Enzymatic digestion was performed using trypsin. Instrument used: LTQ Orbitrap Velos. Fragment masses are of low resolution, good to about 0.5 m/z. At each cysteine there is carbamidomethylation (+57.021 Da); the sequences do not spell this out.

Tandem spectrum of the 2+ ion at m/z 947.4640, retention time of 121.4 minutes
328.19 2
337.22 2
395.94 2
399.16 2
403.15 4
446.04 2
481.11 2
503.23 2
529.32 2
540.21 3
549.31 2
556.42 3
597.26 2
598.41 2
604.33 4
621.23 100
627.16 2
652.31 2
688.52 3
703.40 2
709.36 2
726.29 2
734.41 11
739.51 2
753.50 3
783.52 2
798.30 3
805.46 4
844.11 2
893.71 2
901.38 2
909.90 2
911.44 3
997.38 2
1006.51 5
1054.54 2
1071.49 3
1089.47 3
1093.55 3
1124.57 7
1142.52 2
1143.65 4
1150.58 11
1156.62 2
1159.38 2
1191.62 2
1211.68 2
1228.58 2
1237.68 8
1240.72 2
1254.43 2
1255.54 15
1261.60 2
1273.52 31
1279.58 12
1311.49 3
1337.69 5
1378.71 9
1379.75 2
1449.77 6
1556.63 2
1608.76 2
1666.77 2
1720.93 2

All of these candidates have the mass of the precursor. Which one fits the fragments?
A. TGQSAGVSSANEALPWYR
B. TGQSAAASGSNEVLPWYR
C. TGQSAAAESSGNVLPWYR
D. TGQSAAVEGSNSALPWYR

Option D, TGQSAAVEGSNSALPWYR.

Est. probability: 99%
Peak labels:
* 621.23 = y4
* 1273.52 = b14
* 1255.54 = b14-H2O
* 1279.58 = y11
* 734.41 = y5
* 1150.58 = y10
* 1378.71 = y12
* 1449.77 = y13
* 1006.51 = y8
* 805.46 = y6
* 604.33 = y4-NH3
* 1089.47 = b12
* 1093.55 = y9
* 1071.49 = b12-H2O
* 726.29 = b8-H2O
* 1556.63 = b16
* 598.41 = b7-NH3
* 1379.75 = y12 13C
* 1142.52 = b13-H2O
* 1261.60 = y11-H2O
* 597.26 = b7-H2O